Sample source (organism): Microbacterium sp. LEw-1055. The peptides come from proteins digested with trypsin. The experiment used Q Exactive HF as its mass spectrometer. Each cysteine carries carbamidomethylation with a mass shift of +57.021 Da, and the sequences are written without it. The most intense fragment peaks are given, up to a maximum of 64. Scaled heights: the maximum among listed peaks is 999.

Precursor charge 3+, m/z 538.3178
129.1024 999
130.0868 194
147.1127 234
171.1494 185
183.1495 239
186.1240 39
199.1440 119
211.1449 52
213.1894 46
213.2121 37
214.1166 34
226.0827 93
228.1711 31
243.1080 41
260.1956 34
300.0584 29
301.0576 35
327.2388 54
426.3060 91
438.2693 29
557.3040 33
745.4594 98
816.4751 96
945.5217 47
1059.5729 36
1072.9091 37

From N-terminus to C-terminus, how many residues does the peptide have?
It has 15 residues.

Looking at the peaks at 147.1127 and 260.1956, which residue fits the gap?
Gap: 113.0829 | Match: leucine or isoleucine (L/I) | Residue mass: 113.0841

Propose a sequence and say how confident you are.
KVVVQNEAGSKNVIK
Certainty: 99%

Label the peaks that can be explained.
ion	m/z
y1-H2O	129.10
y1-NH3	130.09
y1	147.11
b2-NH3	211.14
b2	228.17
y2	260.20
b3	327.24
b4	426.31
y7	745.46
y9	945.52
y10	1059.57

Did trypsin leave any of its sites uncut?
2 (after K1 and K11).

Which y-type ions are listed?
y1, y2, y7, y9 and y10.

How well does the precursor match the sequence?
From the calculated m/z, 538.3175, an error of +0.5 ppm follows.